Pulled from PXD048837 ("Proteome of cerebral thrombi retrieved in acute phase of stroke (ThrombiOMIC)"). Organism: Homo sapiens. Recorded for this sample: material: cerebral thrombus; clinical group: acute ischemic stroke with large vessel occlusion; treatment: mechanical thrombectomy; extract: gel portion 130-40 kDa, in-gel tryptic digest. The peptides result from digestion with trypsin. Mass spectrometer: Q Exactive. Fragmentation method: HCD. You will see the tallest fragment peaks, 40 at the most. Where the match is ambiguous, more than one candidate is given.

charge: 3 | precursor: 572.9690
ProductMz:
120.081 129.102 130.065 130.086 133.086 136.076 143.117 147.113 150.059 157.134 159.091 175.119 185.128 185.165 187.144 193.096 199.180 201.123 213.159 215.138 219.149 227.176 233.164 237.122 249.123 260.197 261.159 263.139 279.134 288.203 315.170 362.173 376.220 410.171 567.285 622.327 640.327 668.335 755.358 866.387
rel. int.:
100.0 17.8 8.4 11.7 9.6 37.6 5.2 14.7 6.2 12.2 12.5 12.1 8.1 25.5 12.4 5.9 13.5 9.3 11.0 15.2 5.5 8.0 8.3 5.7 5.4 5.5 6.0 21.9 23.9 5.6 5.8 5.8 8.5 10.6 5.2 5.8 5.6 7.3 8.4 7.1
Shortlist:
- VLVDFFIQDTYTQK, probability 0.80
- another sequence or form, probability 0.20
Annotated peaks: 120.081 is F immonium, 136.076 is Y immonium, 185.165 is a2, 129.102 is y1-H2O, 147.113 is y1, 130.086 is y1-NH3, 213.159 is b2, 410.171 is DFF internal, 376.220 is y3, 755.358 is y6, 233.164 is FI-CO internal, 866.387 is y7-NH3, 261.159 is FI internal, 362.173 is VDF internal, 622.327 is y5-H2O, 640.327 is y5, 567.285 is precursor-NH3(3+)